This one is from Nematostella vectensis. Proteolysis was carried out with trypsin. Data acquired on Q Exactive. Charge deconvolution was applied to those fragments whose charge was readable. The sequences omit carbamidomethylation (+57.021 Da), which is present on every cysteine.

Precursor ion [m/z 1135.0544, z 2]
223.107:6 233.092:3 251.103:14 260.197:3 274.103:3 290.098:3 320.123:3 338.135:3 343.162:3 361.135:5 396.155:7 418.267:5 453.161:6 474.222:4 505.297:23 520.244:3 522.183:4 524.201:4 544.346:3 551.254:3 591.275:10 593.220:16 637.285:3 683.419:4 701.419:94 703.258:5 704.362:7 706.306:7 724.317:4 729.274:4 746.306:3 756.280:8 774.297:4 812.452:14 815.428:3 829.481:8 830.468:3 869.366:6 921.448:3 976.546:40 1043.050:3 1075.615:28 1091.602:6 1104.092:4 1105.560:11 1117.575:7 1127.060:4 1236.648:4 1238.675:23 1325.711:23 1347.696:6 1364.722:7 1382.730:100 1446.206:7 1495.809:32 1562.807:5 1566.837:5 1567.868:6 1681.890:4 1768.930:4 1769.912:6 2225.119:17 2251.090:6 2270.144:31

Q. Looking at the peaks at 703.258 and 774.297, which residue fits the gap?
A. With a residue mass of 71.037, alanine (A) matches the gap of 71.039.

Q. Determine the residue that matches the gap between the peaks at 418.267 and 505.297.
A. They sit 87.030 apart, and that matches serine (S) (residue mass 87.032).

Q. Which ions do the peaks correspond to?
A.
  260.20 y2 +IK
  418.27 y4 +GT
  505.30 y5 +S
  701.42 y7 +PV
  829.48 y8 +Q
  976.55 y9 +F
  1075.62 y10 +V
  1238.68 y11 +Y
  1325.71 y12 +S
  1382.73 y13 +G
  1495.81 y14 +L
  1566.84 y15 +A
  1681.89 y16 +D
  1768.93 y17 +S
  251.10 b2 +YS
  703.26 b6
  774.30 b7 +A
  812.45 y8-NH3
  1364.72 y13-H2O
  233.09 b2-H2O
  396.16 b3-H2O
  756.28 b7-H2O
  869.37 b8-H2O
  223.11 a2
  274.10 internal SDA
  290.10 internal SSD
  320.12 internal SYS-H2O
  338.14 internal SYS
  361.14 internal SSDA
  453.16 internal YSSD

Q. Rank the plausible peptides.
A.
#1 YSYSSDALGSYVFQPVSGTIK (0.99)